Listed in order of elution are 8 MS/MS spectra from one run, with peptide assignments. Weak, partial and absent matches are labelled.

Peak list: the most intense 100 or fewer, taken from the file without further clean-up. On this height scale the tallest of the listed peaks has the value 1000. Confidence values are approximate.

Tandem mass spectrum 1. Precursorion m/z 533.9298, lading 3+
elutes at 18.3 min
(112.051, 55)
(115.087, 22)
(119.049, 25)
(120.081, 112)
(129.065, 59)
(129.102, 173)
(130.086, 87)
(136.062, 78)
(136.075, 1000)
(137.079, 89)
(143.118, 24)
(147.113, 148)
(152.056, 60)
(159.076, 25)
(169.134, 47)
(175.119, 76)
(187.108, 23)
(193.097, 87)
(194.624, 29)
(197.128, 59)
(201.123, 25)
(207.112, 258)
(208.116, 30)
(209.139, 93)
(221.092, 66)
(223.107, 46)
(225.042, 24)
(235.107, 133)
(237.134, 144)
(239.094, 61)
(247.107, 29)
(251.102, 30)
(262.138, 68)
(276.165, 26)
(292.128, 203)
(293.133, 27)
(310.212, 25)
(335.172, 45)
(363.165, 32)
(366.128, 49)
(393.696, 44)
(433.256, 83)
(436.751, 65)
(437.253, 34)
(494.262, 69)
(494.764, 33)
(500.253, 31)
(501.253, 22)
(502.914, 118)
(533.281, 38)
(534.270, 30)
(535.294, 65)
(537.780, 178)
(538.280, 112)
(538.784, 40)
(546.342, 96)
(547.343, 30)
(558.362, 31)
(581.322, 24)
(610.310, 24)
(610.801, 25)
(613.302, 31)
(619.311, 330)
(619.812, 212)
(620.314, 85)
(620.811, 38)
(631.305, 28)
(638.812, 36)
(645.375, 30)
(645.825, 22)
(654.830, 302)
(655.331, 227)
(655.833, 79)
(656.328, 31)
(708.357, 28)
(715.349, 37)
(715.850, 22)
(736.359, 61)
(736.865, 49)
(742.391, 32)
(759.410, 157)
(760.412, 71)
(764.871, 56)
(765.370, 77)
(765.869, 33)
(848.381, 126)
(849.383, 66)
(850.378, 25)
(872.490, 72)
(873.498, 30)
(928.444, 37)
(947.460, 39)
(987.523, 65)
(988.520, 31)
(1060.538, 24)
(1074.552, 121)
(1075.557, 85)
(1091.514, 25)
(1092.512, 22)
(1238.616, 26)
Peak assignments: 147.113: y1 +K, 262.138: y2 +D, 759.410: y6, 872.490: y7 +I, 436.751: y7 2+, 987.523: y8 +D, 494.262: y8 2+, 1074.552: y9 +S, 537.780: y9 2+, 619.311: y10 2+ +Y, 654.830: y11 2+ +A, 736.359: y12 2+ +Y, 764.871: y13 2+ +G, 129.065: b2 +AG, 292.128: b3 +Y, 363.165: b4 +A, 129.102: y1-H2O, 130.086: y1-NH3, 610.310: y10-H2O 2+, 610.801: y10-NH3 2+, 645.825: y11-H2O 2+, 335.172: a4, 193.097: int GY-CO, 207.112: int YA-CO, 221.092: int GY, 223.107: int YS-CO, 235.107: int YA, 251.102: int YS, 366.128: int YSD, 136.075: imm Y, 137.079: imm Y iso1, 208.116: int YA-CO iso1, 293.133: b3 iso1, 437.253: y7 2+ iso1, 494.764: y8 2+ iso1, 538.280: y9 2+ iso1, 538.784: y9 2+ iso2, 619.812: y10 2+ iso1, 620.314: y10 2+ iso2, 620.811: y10 2+ iso3, 655.331: y11 2+ iso1, 655.833: y11 2+ iso2, 656.328: y11 2+ iso3, 736.865: y12 2+ iso1, 760.412: y6 iso1, 765.370: y13 2+ iso1, 765.869: y13 2+ iso2, 873.498: y7 iso1, 988.520: y8 iso1, 1075.557: y9 iso1
Sequence: AGYAYSDINNRIDK
How sure: 50%
Other possibilities: AGYAYSDINNRLDK - 50%

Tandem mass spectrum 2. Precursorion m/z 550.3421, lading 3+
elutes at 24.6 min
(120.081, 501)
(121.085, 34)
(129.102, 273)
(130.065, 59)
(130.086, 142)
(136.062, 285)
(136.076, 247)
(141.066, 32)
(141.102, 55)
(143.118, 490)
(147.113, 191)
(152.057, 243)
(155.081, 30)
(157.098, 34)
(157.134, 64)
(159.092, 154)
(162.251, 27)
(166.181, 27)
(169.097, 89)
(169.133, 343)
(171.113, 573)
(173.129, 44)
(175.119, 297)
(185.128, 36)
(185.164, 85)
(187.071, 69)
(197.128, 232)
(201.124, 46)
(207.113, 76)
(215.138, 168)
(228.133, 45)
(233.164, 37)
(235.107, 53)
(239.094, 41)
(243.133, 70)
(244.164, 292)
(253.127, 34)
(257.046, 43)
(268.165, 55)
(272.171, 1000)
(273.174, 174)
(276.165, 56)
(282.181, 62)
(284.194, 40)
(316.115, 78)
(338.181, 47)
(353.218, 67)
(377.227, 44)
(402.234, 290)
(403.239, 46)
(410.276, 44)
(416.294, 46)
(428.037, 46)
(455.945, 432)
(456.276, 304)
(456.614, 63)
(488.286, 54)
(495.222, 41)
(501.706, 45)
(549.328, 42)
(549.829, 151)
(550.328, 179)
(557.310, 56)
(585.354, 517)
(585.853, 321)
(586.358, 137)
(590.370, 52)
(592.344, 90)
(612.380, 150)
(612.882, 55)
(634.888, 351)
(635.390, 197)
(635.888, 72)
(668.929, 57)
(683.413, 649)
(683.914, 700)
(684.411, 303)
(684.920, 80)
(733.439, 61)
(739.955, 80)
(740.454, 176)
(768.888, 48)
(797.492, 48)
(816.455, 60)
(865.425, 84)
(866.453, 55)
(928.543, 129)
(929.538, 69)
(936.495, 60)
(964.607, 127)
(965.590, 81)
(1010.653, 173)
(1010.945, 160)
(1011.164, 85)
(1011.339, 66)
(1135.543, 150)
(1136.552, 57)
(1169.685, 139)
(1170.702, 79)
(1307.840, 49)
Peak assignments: 147.113: y1 +K, 402.234: y4 +PGT, 585.354: y12 2+, 634.888: y13 2+ +V, 683.413: y14 2+ +P, 455.945: y14 3+, 739.955: y15 2+ +L, 171.113: b2 +AV, 284.194: b3 +L, 129.102: y1-H2O, 130.086: y1-NH3, 590.370: b7-H2O, 143.118: a2, 228.133: int VAG, 268.165: int PVA, 403.239: y4 iso1, 456.276: y14 3+ iso1, 456.614: y14 3+ iso2, 585.853: y12 2+ iso1, 586.358: y12 2+ iso2, 635.390: y13 2+ iso1, 635.888: y13 2+ iso2, 683.914: y14 2+ iso1, 684.411: y14 2+ iso2
Sequence: AVLPVAGLGTRVLPGTK
How sure: 90%

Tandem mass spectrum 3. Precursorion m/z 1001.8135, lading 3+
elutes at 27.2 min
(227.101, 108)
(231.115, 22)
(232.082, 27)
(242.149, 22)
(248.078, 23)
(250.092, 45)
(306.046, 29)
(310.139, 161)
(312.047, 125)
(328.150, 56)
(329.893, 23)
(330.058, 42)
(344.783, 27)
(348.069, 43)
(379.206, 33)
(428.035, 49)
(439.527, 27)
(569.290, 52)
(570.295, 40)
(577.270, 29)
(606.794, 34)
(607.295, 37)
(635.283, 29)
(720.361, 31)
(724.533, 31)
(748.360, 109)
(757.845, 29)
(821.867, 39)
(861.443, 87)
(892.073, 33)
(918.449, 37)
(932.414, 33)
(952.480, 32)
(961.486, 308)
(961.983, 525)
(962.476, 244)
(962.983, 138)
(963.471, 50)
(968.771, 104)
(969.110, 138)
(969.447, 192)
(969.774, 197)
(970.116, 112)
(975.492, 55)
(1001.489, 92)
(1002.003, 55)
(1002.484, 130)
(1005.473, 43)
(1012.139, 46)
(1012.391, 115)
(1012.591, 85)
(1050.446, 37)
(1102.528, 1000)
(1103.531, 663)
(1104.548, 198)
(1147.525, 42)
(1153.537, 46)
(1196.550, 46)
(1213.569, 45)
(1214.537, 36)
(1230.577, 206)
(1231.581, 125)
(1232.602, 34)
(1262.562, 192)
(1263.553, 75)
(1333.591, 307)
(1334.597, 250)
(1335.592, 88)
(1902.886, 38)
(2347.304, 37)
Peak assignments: 379.206: y3 +GFR, 918.449: y7, 1005.473: y8 +S, 1102.528: y9 +P, 1230.577: y10 +Q, 635.283: b5, 748.360: b6 +I, 861.443: b7 +L, 975.492: b8 +N, 1147.525: b10 +GD, 1262.562: b11 +D, 1333.591: b12 +A, 1213.569: y10-NH3, 606.794: y10-H2O 2+, 607.295: y10-NH3 2+, 821.867: b15-H2O 2+, 720.361: a6, 227.101: int PE, 242.149: int LQ, 310.139: int PET-H2O, 328.150: int PET, 569.290: int PETLQ, 570.295: int PETLQ iso1, 1103.531: y9 iso1, 1231.581: y10 iso1, 1334.597: b12 iso1, 1335.592: b12 iso2
Sequence: AEDRYILNGDDAPETLQPSFTYQGFR
How sure: 90%

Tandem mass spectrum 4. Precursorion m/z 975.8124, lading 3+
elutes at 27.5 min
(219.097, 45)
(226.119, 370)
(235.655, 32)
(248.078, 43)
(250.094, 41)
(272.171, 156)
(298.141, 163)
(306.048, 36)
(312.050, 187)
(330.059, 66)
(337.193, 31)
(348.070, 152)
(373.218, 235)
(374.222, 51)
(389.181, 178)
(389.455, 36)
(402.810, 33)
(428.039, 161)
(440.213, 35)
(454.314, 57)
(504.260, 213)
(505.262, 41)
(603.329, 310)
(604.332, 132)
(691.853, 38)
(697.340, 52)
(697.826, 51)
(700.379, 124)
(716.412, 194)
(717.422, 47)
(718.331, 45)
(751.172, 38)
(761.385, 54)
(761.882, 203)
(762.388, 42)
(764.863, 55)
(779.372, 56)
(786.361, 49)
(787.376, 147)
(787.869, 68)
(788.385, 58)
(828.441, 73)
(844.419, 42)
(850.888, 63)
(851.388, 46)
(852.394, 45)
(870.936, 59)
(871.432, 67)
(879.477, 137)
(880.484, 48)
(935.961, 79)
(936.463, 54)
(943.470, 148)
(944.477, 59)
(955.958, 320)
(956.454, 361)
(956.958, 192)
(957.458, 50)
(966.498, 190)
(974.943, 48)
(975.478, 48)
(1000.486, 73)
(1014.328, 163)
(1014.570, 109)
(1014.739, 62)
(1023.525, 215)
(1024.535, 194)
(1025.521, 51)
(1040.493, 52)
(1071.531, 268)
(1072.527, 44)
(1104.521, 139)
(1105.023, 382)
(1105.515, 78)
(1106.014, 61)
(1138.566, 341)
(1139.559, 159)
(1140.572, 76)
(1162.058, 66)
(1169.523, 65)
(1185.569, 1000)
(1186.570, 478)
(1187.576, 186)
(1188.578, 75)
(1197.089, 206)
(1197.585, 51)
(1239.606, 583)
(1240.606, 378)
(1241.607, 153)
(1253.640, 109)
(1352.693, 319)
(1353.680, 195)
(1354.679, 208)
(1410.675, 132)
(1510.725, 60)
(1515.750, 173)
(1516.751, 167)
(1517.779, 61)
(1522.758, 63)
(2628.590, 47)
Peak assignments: 272.171: y2 +PR, 373.218: y3 +T, 504.260: y4 +M, 603.329: y5 +V, 716.412: y6 +I, 879.477: y7 +Y, 966.498: y8 +S, 1023.525: y9 +G, 1138.566: y10 +D, 1239.606: y11 +T, 1352.693: y12 +L, 1515.750: y13 +Y, 870.936: y15 2+ +PQ, 454.314: b4, 700.379: b6 +MD, 828.441: b7 +Q, 943.470: b8 +D, 1000.486: b9 +G, 1071.531: b10 +A, 1185.569: b11 +N, 1410.675: b13 +PQ, 787.376: b14 2+ +Y, 1162.058: b21 2+, 1040.493: y19-H2O 2+, 1104.521: y20-H2O 2+, 1105.023: y20-NH3 2+, 697.340: b13-NH3 2+, 226.119: int PQ, 389.181: int PQY, 374.222: y3 iso1, 505.262: y4 iso1, 604.332: y5 iso1, 871.432: y15 2+ iso1, 880.484: y7 iso1, 944.477: b8 iso1, 1024.535: y9 iso1, 1072.527: b10 iso1, 1105.515: y20-NH3 2+ iso1, 1106.014: y20-NH3 2+ iso2, 1186.570: b11 iso1, 1187.576: b11 iso2, 1188.578: b11 iso3, 1240.606: y11 iso1, 1241.607: y11 iso2, 1516.751: y13 iso1
Sequence: RLAIMDQDGANPQYLTDGSYIVMTPR
How sure: 99%

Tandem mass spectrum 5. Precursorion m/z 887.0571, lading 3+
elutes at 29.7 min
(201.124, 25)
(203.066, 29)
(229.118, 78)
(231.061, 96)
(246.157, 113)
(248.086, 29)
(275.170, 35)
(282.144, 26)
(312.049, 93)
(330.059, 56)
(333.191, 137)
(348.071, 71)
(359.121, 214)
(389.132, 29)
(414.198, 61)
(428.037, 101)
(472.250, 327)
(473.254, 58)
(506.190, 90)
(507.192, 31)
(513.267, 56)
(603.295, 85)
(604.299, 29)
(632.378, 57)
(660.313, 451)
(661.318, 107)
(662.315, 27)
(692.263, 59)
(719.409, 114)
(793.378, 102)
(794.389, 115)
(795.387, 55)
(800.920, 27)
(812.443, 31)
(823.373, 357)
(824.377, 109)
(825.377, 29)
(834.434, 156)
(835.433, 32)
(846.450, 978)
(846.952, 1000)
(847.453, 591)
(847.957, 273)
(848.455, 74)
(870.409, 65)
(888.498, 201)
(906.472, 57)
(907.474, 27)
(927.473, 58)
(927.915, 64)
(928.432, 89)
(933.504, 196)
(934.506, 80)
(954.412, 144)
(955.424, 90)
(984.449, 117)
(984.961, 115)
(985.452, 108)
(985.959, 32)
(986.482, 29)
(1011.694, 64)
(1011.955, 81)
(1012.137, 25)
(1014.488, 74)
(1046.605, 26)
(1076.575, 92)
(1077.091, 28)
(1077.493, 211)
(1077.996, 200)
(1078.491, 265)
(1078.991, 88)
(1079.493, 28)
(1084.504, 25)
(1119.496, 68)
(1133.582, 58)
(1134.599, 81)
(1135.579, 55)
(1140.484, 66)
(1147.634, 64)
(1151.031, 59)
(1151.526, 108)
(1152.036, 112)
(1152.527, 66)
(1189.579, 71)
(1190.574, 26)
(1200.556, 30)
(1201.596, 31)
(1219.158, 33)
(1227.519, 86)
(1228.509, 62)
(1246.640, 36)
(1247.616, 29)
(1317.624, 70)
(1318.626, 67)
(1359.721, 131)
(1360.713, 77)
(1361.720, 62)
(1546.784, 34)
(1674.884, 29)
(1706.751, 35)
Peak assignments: 246.157: y2 +AR, 472.250: y4 +PE, 603.295: y5 +M, 660.313: y6 +G, 823.373: y7 +Y, 954.412: y8 +M, 1140.484: y10 +GE, 1227.519: y11 +S, 870.409: y15 2+, 927.915: y16 2+ +D, 984.449: y17 2+ +I, 1077.493: y18 2+ +W, 1151.031: y19 2+ +F, 231.061: b2 +DD, 359.121: b3 +Q, 506.190: b4 +F, 692.263: b5 +W, 1189.579: b9, 1317.624: b10 +Q, 203.066: a2, 389.132: int DSGE, 473.254: y4 iso1, 507.192: b4 iso1, 604.299: y5 iso1, 661.318: y6 iso1, 662.315: y6 iso2, 824.377: y7 iso1, 825.377: y7 iso2, 955.424: y8 iso1, 1077.996: y18 2+ iso1, 1078.491: y18 2+ iso2, 1078.991: y18 2+ iso3, 1151.526: y19 2+ iso1, 1152.036: y19 2+ iso2, 1190.574: b9 iso1, 1318.626: b10 iso1
Sequence: DDQFWIDRIQDSGEMYGMPEAR
How sure: 99%

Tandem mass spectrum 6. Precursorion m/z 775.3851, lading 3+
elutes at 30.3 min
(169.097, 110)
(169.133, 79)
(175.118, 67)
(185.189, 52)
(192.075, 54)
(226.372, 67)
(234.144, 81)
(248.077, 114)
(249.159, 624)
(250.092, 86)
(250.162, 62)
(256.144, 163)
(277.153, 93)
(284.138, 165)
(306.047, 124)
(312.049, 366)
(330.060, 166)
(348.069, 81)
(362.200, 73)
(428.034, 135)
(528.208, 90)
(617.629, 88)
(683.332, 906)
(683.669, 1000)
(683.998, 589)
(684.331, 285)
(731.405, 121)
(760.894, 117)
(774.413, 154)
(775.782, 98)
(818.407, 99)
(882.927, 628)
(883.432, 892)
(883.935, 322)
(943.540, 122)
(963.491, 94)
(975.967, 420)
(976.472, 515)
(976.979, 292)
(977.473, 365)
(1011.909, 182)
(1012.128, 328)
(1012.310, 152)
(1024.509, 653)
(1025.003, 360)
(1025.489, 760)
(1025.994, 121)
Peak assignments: 234.144: y2 +SK, 362.200: y4 +AG, 731.405: y8, 760.894: y14 2+, 818.407: y15 2+ +D, 882.927: y16 2+ +E, 975.967: y17 2+ +W, 683.332: y18 3+ +P, 277.153: b2 +LY, 249.159: a2, 528.208: int PWED, 250.162: a2 iso1, 683.669: y18 3+ iso1, 683.998: y18 3+ iso2, 684.331: y18 3+ iso3, 883.432: y16 2+ iso1, 883.935: y16 2+ iso2, 976.472: y17 2+ iso1, 976.979: y17 2+ iso2, 977.473: y17 2+ iso3
Sequence: LYPWEDMLREPYAANIAGSK
How sure: 90%

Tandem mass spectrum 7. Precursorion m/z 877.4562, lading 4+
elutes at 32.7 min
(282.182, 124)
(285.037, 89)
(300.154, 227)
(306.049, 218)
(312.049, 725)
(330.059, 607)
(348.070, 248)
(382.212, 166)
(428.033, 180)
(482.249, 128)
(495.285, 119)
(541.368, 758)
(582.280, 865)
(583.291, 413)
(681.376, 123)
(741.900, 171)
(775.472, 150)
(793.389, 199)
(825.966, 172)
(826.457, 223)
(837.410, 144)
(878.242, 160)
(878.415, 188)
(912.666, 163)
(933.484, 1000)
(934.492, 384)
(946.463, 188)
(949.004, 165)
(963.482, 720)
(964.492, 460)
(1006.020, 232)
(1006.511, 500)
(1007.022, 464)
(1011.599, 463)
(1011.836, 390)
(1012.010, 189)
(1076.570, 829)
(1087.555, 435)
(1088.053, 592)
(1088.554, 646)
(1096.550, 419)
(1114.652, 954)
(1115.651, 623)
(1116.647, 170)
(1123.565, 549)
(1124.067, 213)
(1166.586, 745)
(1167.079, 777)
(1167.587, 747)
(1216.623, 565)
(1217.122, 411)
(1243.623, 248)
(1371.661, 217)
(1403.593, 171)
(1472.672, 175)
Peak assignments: 541.368: y5, 775.472: y7 +AY, 1114.652: y10 +PLE, 825.966: y15 2+, 949.004: y17 2+ +DM, 1006.020: y18 2+ +N, 1087.555: y19 2+ +Y, 1166.586: y21 2+ +SA, 300.154: b3 +ALD, 582.280: b6 +PNA, 793.389: b8 +PN, 963.482: b10 +IG, 1076.570: b11 +I, 681.376: y12-H2O 2+, 946.463: b10-NH3, 282.182: int PAL, 382.212: int PNIG, 964.492: b10 iso1, 1088.053: y19 2+ iso1, 1088.554: y19 2+ iso2, 1115.651: y10 iso1, 1116.647: y10 iso2, 1167.079: y21 2+ iso1, 1167.587: y21 2+ iso2
Sequence: ALDPNAPNIGIVSAYNDMLSAHQPLEAYPALIK
How sure: 90%

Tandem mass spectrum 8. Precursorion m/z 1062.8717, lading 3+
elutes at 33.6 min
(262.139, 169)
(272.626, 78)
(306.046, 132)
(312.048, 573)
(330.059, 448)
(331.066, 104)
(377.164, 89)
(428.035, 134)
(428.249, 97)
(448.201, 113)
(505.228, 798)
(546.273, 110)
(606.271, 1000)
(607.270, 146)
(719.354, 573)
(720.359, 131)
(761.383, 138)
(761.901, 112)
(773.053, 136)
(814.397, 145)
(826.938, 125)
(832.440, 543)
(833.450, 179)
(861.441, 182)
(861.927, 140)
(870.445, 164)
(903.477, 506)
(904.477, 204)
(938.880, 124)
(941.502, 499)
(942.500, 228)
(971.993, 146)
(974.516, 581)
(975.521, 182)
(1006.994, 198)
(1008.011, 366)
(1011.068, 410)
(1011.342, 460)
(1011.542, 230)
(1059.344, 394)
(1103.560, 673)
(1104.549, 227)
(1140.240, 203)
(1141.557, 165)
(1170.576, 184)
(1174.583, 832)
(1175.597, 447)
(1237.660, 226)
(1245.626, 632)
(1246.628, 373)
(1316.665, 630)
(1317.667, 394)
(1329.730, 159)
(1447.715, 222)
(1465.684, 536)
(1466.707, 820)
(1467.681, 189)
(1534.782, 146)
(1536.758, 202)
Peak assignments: 262.139: y2 +DK, 377.164: y3 +D, 448.201: y4 +A, 505.228: y5 +G, 606.271: y6 +T, 719.354: y7 +I, 832.440: y8 +L, 903.477: y9 +A, 974.516: y10 +A, 1103.560: y11 +E, 1174.583: y12 +A, 1245.626: y13 +A, 1316.665: y14 +A, 1447.715: y15 +M, 941.502: b9, 1237.660: b13, 826.938: b18 2+, 870.445: b19 2+ +S, 1006.994: b22 2+ +MAA, 761.383: b17-H2O 2+, 861.441: b19-H2O 2+, 861.927: b19-NH3 2+, 607.270: y6 iso1, 720.359: y7 iso1, 833.450: y8 iso1, 904.477: y9 iso1, 942.500: b9 iso1, 975.521: y10 iso1, 1246.628: y13 iso1, 1317.667: y14 iso1
Sequence: AVDGLLDRTPGAAGSSALSMAAAEAALITGADDK
How sure: 99%

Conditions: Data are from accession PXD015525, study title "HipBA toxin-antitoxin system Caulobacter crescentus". Sample source (organism): Caulobacter vibrioides NA1000. Sample details: strain: NA1000; material: cells; genotype: wild type; time: exponential phase; medium: PYE; extract: SCX fraction, IMAC phosphopeptide enrichment. The digest was prepared with trypsin. The spectra come from Q Exactive, and fragmentation was by HCD.